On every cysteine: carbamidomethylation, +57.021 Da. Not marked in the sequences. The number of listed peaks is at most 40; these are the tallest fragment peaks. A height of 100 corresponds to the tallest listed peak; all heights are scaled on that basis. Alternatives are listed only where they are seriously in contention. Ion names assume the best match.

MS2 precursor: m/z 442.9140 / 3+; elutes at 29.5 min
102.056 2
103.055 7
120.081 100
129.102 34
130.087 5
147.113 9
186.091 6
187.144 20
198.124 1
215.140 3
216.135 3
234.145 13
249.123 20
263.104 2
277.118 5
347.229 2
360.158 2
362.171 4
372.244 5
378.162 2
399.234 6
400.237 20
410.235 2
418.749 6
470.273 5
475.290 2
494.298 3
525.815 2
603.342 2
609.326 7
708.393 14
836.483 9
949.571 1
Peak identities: y1 +K (147.113) | y2 +S (234.145) | y3 +L (347.229) | y4 +F (494.298) | y5 +D (609.326) | y6 +V (708.393) | y7 +K (836.483) | y7++ (418.749) | y8 +L (949.571) | y8++ (475.290) | y9++ +T (525.815) | b2 +FE (277.118) | b3 +T (378.162) | y1-H2O (129.102) | y1-NH3 (130.087) | y2-H2O (216.135) | y7-NH3++ (410.235) | b3-H2O (360.158) | a2 (249.123) | int TL-CO (187.144) | int TL (215.140) | int DF (263.104) | int VDF (362.171) | imm(E) (102.056) | imm(F) (120.081)
Proposed peptide: FETLKVDFLSK (secure, 99%)
Chemical formula: C63H99N13O18
Calculated monoisotopic mass: 1325.7231 Da
Explained intensity: 84%
Cleavages seen: 9 of 10
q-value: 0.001
Organism: Schistosoma japonicum
Neutral mass: 1325.720 Da
Specificity: one end was not made by the enzyme

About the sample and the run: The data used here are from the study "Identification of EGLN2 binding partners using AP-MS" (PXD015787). Species of origin: Homo sapiens. The protease used was trypsin. Instrument: Q Exactive (fragmentation by HCD).